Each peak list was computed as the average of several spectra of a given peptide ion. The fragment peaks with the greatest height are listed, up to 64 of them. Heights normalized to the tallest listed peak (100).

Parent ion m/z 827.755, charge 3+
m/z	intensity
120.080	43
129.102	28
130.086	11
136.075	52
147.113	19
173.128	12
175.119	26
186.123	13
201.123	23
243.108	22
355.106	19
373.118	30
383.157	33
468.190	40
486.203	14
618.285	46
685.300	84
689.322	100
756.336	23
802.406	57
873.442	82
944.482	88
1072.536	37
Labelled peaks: 175.119 [y1]; 618.285 [y5]; 689.322 [y6]; 802.406 [y7]; 873.442 [y8]; 944.482 [y9]; 1072.536 [y10]; 173.128 [internal SL-CO]; 201.123 [internal SL]
Match: EIDHVKKQC(+57.02)ASLQAAIADAEQR
ID confidence: 90%
Competing matches: -
Theoretical neutral mass: 2480.2442 Da
Explained intensity: 52%
Source protein: Keratin, type II cytoskeletal 6C (KRT6C, P48668)
Location: 394-415
Order not shown by the fragments: E1-L12, D18-Q21

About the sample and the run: The analysed material came from Homo sapiens. Fragmentation = HCD.